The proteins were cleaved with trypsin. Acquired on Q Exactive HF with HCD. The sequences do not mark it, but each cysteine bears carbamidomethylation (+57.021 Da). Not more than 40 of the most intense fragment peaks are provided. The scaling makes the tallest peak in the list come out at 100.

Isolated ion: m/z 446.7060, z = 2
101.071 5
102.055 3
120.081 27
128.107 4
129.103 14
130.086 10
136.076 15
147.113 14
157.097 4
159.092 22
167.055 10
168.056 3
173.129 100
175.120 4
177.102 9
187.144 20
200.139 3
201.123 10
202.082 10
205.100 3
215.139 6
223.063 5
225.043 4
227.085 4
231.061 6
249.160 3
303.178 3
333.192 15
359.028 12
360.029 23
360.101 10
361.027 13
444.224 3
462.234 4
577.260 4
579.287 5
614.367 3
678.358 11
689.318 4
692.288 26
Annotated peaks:
* 147.113 = y1
* 333.192 = y2
* 462.234 = y3
* 577.260 = y4
* 692.288 = y5
* 201.123 = b2
* 129.103 = y1-18
* 130.086 = y1-17
* 444.224 = y3-18
* 173.129 = a2
* 231.061 = internal DD
* 360.101 = internal DDE
* 102.055 = immonium E
* 159.092 = immonium W
Top hit: SLDDEWK, probability 99%
Modifications: none; Calculated monoisotopic mass: 891.3974 Da; Precursor error: +0.0 ppm; Matched intensity: 53%; Bonds covered: 5 of 6; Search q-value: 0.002; Measured neutral mass: 891.397 Da